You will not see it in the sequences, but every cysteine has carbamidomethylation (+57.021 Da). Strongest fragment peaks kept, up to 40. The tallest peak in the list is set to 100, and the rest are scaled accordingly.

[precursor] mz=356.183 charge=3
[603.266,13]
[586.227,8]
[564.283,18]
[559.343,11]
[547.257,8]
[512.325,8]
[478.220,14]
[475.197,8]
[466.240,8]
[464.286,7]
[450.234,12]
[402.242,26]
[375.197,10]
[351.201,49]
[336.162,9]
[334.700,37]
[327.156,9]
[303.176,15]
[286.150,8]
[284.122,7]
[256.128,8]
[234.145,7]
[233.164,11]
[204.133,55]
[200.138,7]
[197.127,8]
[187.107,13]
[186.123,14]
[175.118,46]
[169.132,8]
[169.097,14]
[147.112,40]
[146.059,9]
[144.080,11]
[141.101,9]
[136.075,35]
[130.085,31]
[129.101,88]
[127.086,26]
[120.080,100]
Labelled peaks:
- 147.112: y1
- 204.133: y2
- 351.201: y3
- 464.286: y4
- 200.138: b2
- 475.197: b4
- 603.266: b5
- 129.101: y1-H2O
- 130.085: y1-NH3
- 186.123: y2-H2O
- 187.107: y2-NH3
- 586.227: b5-NH3
- 120.080: imm F
Putative IDs:
  AKCDQIFGK	99%
Intensity explained: 53% | Cleavages seen: 6 of 8 | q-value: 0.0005 | Protein match: CAP-G condensin subunit (capg-2, Q20818) | Location: 478-486 | Stretches of unproven order: A1-K2, C3-D4

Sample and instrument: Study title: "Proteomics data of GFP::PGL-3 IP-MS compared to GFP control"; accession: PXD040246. Origin (species): Caenorhabditis elegans. Sample conditions: material: embryos; treatment: heat stress (26 °C); extract: GFP-Trap immunoprecipitation. enzyme=trypsin. Acquired on Orbitrap Exploris 480 with HCD.